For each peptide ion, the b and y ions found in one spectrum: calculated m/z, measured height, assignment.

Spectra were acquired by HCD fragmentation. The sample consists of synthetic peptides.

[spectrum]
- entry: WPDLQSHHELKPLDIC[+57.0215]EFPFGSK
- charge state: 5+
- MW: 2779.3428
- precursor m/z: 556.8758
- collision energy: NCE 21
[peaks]
268.147=47[y5++] 291.166=7[y3] 341.682=3[y6++] 438.235=12[y4] 535.287=100[y5]
565.754=1[b9++] 566.286=3[b14+++] 603.981=14[b15+++] 622.296=1[b10++] 657.324=23[b16+++]
682.356=6[y6] 685.344=3[y17+++] 686.344=2[b11++] 700.339=96[b17+++] 749.362=14[b18+++]
811.398=3[y7] 905.468=2[b15++] 985.483=1[b16++] 1050.004=3[b17++]

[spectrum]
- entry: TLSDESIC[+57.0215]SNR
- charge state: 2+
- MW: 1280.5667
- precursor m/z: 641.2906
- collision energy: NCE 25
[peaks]
175.119=2[y1] 215.139=49[b2] 289.162=3[y2] 302.171=8[b3] 376.194=11[y3]
417.198=5[b4] 534.225=11[y9++] 536.225=31[y4] 546.241=5[b5] 590.767=5[y10++]
633.273=4[b6] 649.309=14[y5] 736.341=28[y6] 746.357=1[b7] 865.383=13[y7]
980.410=17[y8] 1067.442=100[y9]

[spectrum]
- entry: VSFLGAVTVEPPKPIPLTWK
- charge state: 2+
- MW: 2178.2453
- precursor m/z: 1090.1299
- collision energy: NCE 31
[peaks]
147.113=4[y1] 187.108=2[b2] 333.192=12[y2] 334.176=8[b3] 434.240=10[y3]
447.260=3[b4] 504.282=3[b5] 547.324=10[y4] 575.319=25[b6] 588.861=8[y10++]
644.377=40[y5] 674.387=7[b7] 753.440=5[y13++] 775.435=5[b8] 802.974=4[y14++]
838.493=2[y15++] 854.513=24[y7] 867.003=6[y16++] 874.503=2[b9] 923.545=3[y17++]
924.037=3[b18++] 997.080=2[y18++] 1003.546=5[b10] 1079.661=7[y9] 1176.714=100[y10]
1305.757=20[y11] 1404.825=12[y12] 1505.873=33[y13] 1535.883=3[b15] 1604.941=12[y14]
1675.978=3[y15] 1733.000=8[y16] 1746.020=1[b17] 1847.068=2[b18]

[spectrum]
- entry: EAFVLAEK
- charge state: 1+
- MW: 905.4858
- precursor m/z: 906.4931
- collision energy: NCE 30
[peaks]
147.113=22[y1] 201.087=29[b2] 276.155=13[y2] 347.193=58[y3] 348.155=100[b3]
447.224=60[b4] 460.277=70[y4] 559.345=24[y5] 560.308=21[b5] 631.345=19[b6]
706.413=18[y6]

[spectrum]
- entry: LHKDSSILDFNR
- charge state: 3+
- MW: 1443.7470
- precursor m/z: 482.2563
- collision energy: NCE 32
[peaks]
175.119=7[y1] 251.150=17[b2] 289.162=6[y2] 332.674=2[y5++] 334.672=3[b6++]
379.245=2[b3] 391.214=4[b7++] 436.230=52[y3] 494.272=4[b4] 505.269=1[b9++]
551.257=100[y4] 581.304=3[b5] 597.809=4[y10++] 664.341=81[y5] 666.339=7[y11++]
668.336=15[b6] 777.425=5[y6] 781.420=14[b7] 951.489=2[y8] 1066.516=3[y9]

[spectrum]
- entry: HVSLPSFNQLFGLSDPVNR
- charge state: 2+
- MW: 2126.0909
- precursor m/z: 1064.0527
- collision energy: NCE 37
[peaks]
175.119=7[y1] 237.135=43[b2] 289.162=3[y2] 324.167=14[b3] 437.251=5[b4]
485.283=100[y4] 687.342=4[y6] 857.448=5[y8] 1004.516=5[y9] 1117.600=3[y10]
1245.659=3[y11] 1359.702=2[y12] 1593.802=2[y14] 1690.855=10[y15] 1803.939=1[y16]
1890.971=4[y17]

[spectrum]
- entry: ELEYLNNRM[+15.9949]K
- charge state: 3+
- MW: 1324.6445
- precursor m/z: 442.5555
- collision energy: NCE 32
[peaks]
147.113=29[y1] 243.134=16[b2] 282.650=8[y4++] 294.148=5[y2] 339.671=64[y5++]
396.213=100[y6++] 450.249=8[y3] 477.745=91[y7++] 542.266=52[y8++] 564.292=25[y4]
598.808=1[y9++] 678.335=75[y5] 791.419=30[y6] 954.483=4[y7]

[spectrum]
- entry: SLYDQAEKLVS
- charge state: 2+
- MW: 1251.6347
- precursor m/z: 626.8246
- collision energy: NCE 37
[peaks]
106.050=21[y1] 201.123=100[b2] 205.118=26[y2] 318.202=1[y3] 364.187=14[b3]
446.297=28[y4] 468.227=2[b8++] 479.214=16[b4] 575.340=10[y5] 646.377=9[y6]
678.309=32[b6] 774.436=4[y7] 807.352=27[b7] 889.463=8[y8] 935.447=11[b8]
1048.531=50[b9] 1052.526=5[y9]

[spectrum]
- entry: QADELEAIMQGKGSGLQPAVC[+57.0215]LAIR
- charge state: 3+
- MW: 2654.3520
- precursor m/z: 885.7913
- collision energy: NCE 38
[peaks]
175.119=35[y1] 200.103=11[b2] 288.203=6[y2] 315.130=9[b3] 359.240=8[y3]
444.173=4[b4] 472.324=7[y4] 514.289=3[y9++] 557.257=3[b5] 632.355=24[y5]
686.332=3[b13++] 731.423=14[y6] 757.336=3[b7] 802.460=15[y7] 870.420=4[b8]
899.513=100[y8] 1027.572=18[y9] 1140.656=4[y10] 1197.677=11[y11] 1284.709=10[y12]
1341.731=22[y13] 1526.847=10[y15]

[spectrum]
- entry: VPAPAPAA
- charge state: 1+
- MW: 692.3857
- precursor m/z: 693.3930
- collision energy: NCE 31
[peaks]
197.128=10[b2] 258.145=100[y3] 268.166=20[b3] 365.218=11[b4] 426.235=56[y5]
436.255=44[b5] 594.325=8[y7]

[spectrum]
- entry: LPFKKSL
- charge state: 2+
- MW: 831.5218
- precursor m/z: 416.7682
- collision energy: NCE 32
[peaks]
132.102=4[y1] 211.144=4[b2] 219.134=4[y2] 311.700=2[y5++] 347.229=20[y3]
351.221=9[b6++] 360.226=100[y6++] 475.324=20[y4] 486.307=2[b4] 614.402=1[b5]
622.392=27[y5] 701.434=2[b6] 719.445=21[y6]

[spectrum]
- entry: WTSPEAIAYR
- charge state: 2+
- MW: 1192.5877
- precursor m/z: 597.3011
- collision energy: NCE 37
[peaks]
175.119=39[y1] 288.134=12[b2] 338.182=14[y2] 375.166=2[b3] 409.219=41[y3]
410.222=34[y7++] 453.738=1[y8++] 522.303=33[y4] 593.341=90[y5] 722.383=45[y6]
819.436=100[y7] 906.468=93[y8] 1007.516=40[y9]

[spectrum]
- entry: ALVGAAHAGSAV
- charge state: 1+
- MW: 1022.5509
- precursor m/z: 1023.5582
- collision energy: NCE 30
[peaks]
412.255=11[b5] 483.293=23[b6] 541.273=92[y6] 612.310=26[y7] 620.352=100[b7]
691.389=78[b8] 740.369=32[y9] 748.410=27[b9] 835.442=38[b10] 839.437=15[y10]
906.479=22[b11]